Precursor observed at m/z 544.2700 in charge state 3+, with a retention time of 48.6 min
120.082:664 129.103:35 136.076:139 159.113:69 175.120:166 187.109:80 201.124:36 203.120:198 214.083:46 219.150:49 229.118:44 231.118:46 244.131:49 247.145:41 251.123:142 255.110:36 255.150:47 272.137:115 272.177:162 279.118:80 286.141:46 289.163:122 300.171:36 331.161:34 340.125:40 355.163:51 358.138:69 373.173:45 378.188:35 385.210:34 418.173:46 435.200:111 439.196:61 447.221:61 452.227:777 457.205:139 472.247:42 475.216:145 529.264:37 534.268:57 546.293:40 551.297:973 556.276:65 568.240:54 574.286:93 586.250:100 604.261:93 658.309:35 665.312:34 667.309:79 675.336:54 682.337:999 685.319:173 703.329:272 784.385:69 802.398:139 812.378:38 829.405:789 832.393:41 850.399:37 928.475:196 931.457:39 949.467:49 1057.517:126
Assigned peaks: y1 +R 175.12; y2 +N 289.16; y3 +Y 452.23; y4 +V 551.30; y5 +M 682.34; y6 +F 829.41; y7 +V 928.48; y8 +E 1057.52; y8++ 529.26; b2 +VS 187.11; b3 +G 244.13; b4 +S 331.16; b6 +SG 475.22; b7 +V 574.29; b8 +E 703.33; b9 +V 802.40; b10 +F 949.47; y2-NH3 272.14; y3-NH3 435.20; y4-NH3 534.27; y5-NH3 665.31; y6-NH3 812.38; b6-H2O 457.21; b7-H2O 556.28; b8-H2O 685.32; b9-H2O 784.39; b10-H2O 931.46; a2 159.11; a6 447.22; a7 546.29; a8 675.34; VE-CO internal 201.12; MV-CO internal 203.12; VF-CO internal 219.15; VE internal 229.12; MV internal 231.12; VF internal 247.15; FM-CO internal 251.12; FM internal 279.12; GVE internal 286.14; SGVE internal 373.17; VFM internal 378.19; GVEV internal 385.21; F immonium 120.08; Y immonium 136.08
Proposed peptide: VSGSSGVEVFMVYNR, 99%
Mods: none; Elemental formula: C71H111N19O23S; Mass error: +3.7 ppm; Matched intensity: 87%; Bond coverage: 12 of 14; From protein: Protein-arginine deiminase type-1 (PADI1, Q9ULC6); Protein's organism: Homo sapiens; Measured neutral mass: 1629.788 Da

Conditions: Organism: Homo sapiens. Digested with trypsin. Dissociation method: HCD.